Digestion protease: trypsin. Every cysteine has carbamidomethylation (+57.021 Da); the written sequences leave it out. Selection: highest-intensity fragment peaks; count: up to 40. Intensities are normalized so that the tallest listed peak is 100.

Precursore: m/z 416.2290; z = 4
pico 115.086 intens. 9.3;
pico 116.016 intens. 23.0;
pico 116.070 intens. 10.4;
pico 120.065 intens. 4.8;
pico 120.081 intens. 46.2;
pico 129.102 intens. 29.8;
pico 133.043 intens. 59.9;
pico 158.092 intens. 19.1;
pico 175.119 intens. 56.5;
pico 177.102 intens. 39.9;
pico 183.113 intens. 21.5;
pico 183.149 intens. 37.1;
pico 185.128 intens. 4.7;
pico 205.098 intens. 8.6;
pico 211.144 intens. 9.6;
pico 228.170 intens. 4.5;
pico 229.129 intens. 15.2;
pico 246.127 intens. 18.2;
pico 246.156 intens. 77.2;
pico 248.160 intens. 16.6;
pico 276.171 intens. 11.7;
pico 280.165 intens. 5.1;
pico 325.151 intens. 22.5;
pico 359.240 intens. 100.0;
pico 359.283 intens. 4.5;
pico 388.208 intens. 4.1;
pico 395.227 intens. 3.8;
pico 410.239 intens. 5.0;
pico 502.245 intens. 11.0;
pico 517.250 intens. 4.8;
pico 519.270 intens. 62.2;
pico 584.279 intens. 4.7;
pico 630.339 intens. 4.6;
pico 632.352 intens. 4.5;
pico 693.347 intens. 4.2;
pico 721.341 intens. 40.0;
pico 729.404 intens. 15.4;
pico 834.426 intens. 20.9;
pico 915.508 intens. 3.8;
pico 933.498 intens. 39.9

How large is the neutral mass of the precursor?
1660.887 Da. Working: subtract the proton mass 1.00728 from the m/z, then multiply by 4.

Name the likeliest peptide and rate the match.
GFELHHIVPLCLAR, 0.99

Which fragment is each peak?
120.08	imm. F
133.04	imm. C(cam)
158.09	y1-NH3
175.12	y1
177.10	a2
183.15	int. PL-CO
185.13	int. LA
205.10	b2
211.14	int. PL
229.13	y2-NH3
246.16	y2
359.24	y3
388.21	int. LHH
502.25	y4-NH3
517.25	int. ELHH
519.27	y4
584.28	b5
632.35	y5
693.35	a6
721.34	b6
729.40	y6
834.43	b7
933.50	b8

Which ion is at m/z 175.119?
It is y1 at m/z 175.119: the last residue (R), charge 1+.

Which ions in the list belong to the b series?
b2, b5, b6, b7 and b8.